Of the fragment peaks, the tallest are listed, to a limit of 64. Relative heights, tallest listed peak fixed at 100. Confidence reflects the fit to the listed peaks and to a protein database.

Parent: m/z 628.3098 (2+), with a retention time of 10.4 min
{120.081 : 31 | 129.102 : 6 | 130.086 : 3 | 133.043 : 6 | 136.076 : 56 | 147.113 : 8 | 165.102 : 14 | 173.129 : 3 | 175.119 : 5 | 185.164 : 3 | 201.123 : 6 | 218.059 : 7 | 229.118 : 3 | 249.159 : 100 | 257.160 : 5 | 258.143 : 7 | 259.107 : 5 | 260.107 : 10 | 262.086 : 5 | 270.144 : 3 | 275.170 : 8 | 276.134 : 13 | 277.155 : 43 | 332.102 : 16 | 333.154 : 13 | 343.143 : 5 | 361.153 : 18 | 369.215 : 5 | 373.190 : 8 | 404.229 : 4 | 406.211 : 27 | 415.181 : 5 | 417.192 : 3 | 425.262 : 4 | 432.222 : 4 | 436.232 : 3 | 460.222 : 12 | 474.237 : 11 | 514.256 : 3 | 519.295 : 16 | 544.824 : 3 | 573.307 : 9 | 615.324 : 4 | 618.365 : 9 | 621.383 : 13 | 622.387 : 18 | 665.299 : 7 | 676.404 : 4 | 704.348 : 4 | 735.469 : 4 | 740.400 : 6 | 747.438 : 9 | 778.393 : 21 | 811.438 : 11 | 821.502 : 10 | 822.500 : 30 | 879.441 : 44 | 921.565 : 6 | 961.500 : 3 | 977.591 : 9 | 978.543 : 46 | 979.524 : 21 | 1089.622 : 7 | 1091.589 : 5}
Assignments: y1 = 147.113; y6 = 740.400; y7 = 811.438; b2 = 218.059; b3 = 332.102; y1-H2O = 129.102; y1-NH3 = 130.086; y2-NH3 = 277.155; y6-CH4SO = 676.404; y7-CH4SO = 747.438; a1 = 133.043; imm. F = 120.081
Candidate sequences: {"C(cam)GNIASIM(ox)VFK": "95%"}
Modified residues: carbamidomethylation on C1 and oxidation on M8
Elemental formula: C54H90N14O16S2
Explained intensity: 19%
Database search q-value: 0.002
Order not fixed by the main ion series: C1-G2, S6-F10

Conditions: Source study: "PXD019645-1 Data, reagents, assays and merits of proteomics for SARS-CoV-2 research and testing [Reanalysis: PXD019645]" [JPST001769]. The protein sample was treated with trypsin for digestion. Mass spectrometer: Orbitrap Fusion Lumos.